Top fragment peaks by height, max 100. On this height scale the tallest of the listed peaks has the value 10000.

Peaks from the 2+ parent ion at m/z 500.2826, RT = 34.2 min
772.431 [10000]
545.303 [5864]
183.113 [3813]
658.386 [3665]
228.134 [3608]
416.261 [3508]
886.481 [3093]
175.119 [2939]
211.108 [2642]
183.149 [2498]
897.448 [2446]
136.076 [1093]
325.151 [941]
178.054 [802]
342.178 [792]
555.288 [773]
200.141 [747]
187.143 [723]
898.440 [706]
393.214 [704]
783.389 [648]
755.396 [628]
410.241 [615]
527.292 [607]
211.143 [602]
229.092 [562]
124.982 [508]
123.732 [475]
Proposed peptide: LNNLEQLR
Match confidence: 99%
Close rivals: -
Chemical formula: C42H74N14O14 | Bonds covered: 6 of 7 | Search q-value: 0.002 | Residues whose order the peaks leave open: Q6-L7
Peak assignments: y(1) 175.119 | y(3) 416.261 | y(4) 545.303 | y(5) 658.386 | y(6) 772.431 | y(7) 886.481 | b(2) 228.134 | b(3) 342.178 | y(4)-H2O 527.292 | b(2)-NH3 211.108 | b(3)-NH3 325.151 | a(2) 200.141 | int(NN) 229.092

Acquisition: The sample: organism: Medusavirus; material: purified virus particles; extract: whole virion proteins, tryptic digest; genome: AP018495. Digestion was done with trypsin. The peptides were measured on Q Exactive Plus.